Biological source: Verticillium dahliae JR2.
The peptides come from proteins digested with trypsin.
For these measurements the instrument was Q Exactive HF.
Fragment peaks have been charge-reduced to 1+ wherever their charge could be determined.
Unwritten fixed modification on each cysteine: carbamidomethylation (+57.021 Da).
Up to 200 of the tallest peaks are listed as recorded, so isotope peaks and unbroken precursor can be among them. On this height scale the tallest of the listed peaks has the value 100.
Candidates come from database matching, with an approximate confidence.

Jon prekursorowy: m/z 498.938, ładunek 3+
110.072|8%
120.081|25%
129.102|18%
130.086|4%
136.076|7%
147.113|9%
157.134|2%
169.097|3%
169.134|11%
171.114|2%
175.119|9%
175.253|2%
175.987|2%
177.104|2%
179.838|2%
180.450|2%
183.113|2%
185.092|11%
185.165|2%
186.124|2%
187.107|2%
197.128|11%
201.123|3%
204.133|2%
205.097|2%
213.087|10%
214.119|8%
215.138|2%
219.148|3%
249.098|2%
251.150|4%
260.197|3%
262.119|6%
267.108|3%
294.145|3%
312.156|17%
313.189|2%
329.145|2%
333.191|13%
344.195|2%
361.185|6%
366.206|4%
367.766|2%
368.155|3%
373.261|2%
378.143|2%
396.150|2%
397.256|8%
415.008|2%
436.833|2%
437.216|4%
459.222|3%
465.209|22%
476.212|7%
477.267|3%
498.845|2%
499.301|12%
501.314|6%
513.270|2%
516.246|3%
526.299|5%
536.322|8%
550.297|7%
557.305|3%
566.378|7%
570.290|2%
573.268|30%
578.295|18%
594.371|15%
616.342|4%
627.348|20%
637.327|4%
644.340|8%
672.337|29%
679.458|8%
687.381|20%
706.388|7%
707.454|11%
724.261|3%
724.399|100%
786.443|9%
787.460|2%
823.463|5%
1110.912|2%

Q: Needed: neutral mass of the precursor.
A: First m/z − 1.00728, then × 3: 1493.792 Da.

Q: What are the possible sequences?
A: DPVFGGVVPTEHIK, probability 98%

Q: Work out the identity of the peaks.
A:
* 110.072 = immonium H
* 120.081 = immonium F
* 129.102 = y1-H2O
* 130.086 = y1-NH3
* 147.113 = y1
* 169.134 = int PV-CO
* 177.104 = int FG-CO
* 185.092 = a2
* 197.128 = int PV
* 205.097 = int FG
* 213.087 = b2
* 214.119 = int GGV
* 249.098 = int EH-H2O
* 251.150 = int HI
* 260.197 = y2
* 262.119 = int FGG
* 267.108 = int EH
* 294.145 = b3-H2O
* 312.156 = b3
* 313.189 = int GGVV
* 344.195 = int PVF
* 361.185 = int VFGG
* 368.155 = int TEH
* 397.256 = y3
* 459.222 = b4
* 465.209 = int PTEH
* 516.246 = b5
* 526.299 = y4
* 557.305 = int PVFGGV
* 573.268 = b6
* 578.295 = int PTEHI
* 627.348 = y5
* 644.340 = a7
* 672.337 = b7
* 706.388 = y6-H2O
* 724.399 = y6
* 823.463 = y7

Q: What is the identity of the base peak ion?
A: Peak m/z 724.399 -> y6: the last 6 residues (PTEHIK), charge 1+.

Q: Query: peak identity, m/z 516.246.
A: For m/z 516.246, the assignment is b5: the first 5 residues (DPVFG), charge 1+.

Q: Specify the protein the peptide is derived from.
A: AB hydrolase-1 domain-containing protein (BJF96_g9325, A0AA45AHP5), residues 244 to 257; number of other genes with the same peptide: 1.

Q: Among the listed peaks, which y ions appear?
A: y1, y2, y3, y4, y5, y6 and y7.